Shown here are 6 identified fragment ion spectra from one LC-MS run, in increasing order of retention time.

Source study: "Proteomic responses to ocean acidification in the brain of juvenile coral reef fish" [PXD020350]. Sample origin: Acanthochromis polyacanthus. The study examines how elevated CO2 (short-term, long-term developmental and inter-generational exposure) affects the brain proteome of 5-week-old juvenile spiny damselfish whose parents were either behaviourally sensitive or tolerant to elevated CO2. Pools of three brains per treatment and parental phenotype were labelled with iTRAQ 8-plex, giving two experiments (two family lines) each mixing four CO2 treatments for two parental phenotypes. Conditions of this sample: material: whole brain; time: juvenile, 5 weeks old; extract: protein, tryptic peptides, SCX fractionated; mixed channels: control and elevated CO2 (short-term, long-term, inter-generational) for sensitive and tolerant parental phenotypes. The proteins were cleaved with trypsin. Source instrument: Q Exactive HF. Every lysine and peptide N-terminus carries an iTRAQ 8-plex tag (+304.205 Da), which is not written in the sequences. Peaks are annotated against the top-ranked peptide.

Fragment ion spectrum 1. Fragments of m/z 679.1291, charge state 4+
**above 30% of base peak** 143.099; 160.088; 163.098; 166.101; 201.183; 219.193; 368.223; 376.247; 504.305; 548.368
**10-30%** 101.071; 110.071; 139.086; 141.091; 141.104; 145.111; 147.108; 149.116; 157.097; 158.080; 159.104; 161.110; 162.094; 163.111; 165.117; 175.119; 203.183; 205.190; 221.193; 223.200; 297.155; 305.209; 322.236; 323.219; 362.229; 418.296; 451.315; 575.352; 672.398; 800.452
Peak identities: 451.32 -> y1, 548.37 -> y2, 376.25 -> b1, 504.31 -> b2, 672.40 -> b4, 800.45 -> b5, 297.16 -> int. QPA, 101.07 -> immonium Q, 305.21 -> cleaved tag
Candidates: {"AQPAQTSSTSNPEKEPK with an M+1 precursor": 0.90}
PTMs: only the fixed ones
Calculated mass: 2711.4858 Da
Cleavages seen: 6 of 16
Protein's organism: Acanthochromis polyacanthus
Measured neutral mass: 2712.487 Da (M+1 peak)
Order not fixed by the main ion series: P3-A4, T6-E15

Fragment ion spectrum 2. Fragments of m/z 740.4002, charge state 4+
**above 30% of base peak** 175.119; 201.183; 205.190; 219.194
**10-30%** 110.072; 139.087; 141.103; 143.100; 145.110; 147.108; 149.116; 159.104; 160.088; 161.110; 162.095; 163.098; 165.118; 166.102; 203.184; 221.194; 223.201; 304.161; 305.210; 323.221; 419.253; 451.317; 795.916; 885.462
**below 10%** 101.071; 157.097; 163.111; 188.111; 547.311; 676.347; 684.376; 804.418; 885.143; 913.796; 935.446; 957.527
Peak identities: 175.12 -> y1, 304.16 -> y2, 795.92 -> y10(2+), 419.25 -> b1, 547.31 -> b2, 676.35 -> b3, 804.42 -> b4, 935.45 -> b5, 684.38 -> b6(2+), 885.46 -> b14(3+), 101.07 -> immonium Q, 305.21 -> cleaved tag
Candidates: {"NQEQMKPLEEKQEEER with an M+1 precursor": 0.99}
PTMs: only the fixed ones
Calculated mass: 2956.5692 Da
Cleavages seen: 8 of 15
Protein's organism: Acanthochromis polyacanthus
Measured neutral mass: 2957.572 Da (M+1 peak)
Order not fixed by the main ion series: P7-E14

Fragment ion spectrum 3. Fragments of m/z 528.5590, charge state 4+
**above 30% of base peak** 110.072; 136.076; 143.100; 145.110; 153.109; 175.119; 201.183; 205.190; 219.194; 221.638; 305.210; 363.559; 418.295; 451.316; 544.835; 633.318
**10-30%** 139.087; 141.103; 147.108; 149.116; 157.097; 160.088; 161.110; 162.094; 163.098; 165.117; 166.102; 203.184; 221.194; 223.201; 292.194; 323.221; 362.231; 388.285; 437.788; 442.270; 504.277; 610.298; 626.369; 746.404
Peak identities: 175.12 -> y1, 504.28 -> y4, 633.32 -> y5, 746.40 -> y6, 442.27 -> b1, 221.64 -> b1(2+), 437.79 -> b2(2+), 292.19 -> b2(3+), 544.84 -> b4(2+), 363.56 -> b4(3+), 626.37 -> b5(2+), 110.07 -> immonium H, 136.08 -> immonium Y, 305.21 -> cleaved tag
Candidates: {"HKVDYLLESLER with an M+1 precursor": 0.99}
PTMs: only the fixed ones
Calculated mass: 2109.2044 Da
Cleavages seen: 8 of 11
Protein's organism: Acanthochromis polyacanthus
Measured neutral mass: 2110.207 Da (M+1 peak)
Order not fixed by the main ion series: V3-D4, S9-E11

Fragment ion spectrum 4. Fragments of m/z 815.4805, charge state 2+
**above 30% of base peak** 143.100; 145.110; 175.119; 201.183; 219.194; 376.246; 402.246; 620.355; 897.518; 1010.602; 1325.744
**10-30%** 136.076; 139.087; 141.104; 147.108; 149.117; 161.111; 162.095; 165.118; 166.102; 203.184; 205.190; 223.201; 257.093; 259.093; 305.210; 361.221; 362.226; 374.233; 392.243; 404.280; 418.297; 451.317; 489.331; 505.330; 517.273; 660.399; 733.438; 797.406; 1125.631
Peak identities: 175.12 -> y1, 402.25 -> y3, 517.27 -> y4, 897.52 -> y8, 1010.60 -> y9, 1125.63 -> y10, 392.24 -> b1, 505.33 -> b2, 620.36 -> b3, 733.44 -> b4
Candidates: {"SIDLPIVAN[+0.9840]NIR": 0.99}
PTMs: deamidation on N9
Calculated mass: 1628.9404 Da
Precursor error: +3.7 ppm
Cleavages seen: 7 of 11
Protein's organism: Acanthochromis polyacanthus
Measured neutral mass: 1628.946 Da
Order not fixed by the main ion series: P5-A8, N10-I11

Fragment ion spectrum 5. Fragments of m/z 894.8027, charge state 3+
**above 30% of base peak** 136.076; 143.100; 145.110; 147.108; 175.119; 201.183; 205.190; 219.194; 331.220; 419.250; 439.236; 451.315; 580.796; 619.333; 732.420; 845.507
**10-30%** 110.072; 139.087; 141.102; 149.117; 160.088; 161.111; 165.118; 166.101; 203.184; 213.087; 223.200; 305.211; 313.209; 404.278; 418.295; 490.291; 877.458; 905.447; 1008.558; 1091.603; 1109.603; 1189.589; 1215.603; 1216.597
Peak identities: 175.12 -> y1, 331.22 -> y2, 877.46 -> y7, 439.24 -> y7(2+), 580.80 -> y10(2+), 419.25 -> b1, 490.29 -> b2, 619.33 -> b3, 732.42 -> b4, 845.51 -> b5, 1008.56 -> b6, 1109.60 -> b7, 313.21 -> y2-18, 1091.60 -> b7-18, 213.09 -> int. PD, 136.08 -> immonium Y, 305.21 -> cleaved tag
Candidates: {"NAEIIYTLSPDAPDGFNIDRR with an M+1 precursor": 0.99}
PTMs: only the fixed ones
Calculated mass: 2680.3763 Da
Cleavages seen: 11 of 20
Measured neutral mass: 2681.386 Da (M+1 peak)
Order not fixed by the main ion series: L8-D11, A12-D14, G15-D19

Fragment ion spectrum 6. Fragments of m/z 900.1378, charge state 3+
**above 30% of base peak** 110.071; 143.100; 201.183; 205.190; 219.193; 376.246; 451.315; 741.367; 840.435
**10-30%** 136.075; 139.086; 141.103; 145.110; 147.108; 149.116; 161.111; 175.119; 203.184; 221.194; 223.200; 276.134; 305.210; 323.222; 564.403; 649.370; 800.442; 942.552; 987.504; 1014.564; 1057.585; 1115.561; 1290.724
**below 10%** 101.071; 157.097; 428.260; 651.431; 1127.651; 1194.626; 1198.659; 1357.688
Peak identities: 451.32 -> y1, 564.40 -> y2, 651.43 -> y3, 942.55 -> y6, 1057.59 -> y7, 1194.63 -> y8, 376.25 -> b1, 741.37 -> b4, 840.44 -> b5, 987.50 -> b6, 1115.56 -> b7, 1357.69 -> b9, 101.07 -> immonium Q, 110.07 -> immonium H, 136.08 -> immonium Y, 305.21 -> cleaved tag
Candidates: {"ASYDVFQLEFHN[+0.9840]GAYSLK": 0.90}
PTMs: deamidation on N12
Calculated mass: 2697.3900 Da
Precursor error: +0.6 ppm
Cleavages seen: 12 of 17
Protein's organism: Acanthochromis polyacanthus
Measured neutral mass: 2697.392 Da
Order not fixed by the main ion series: S2-D4, L8-E9, G13-Y15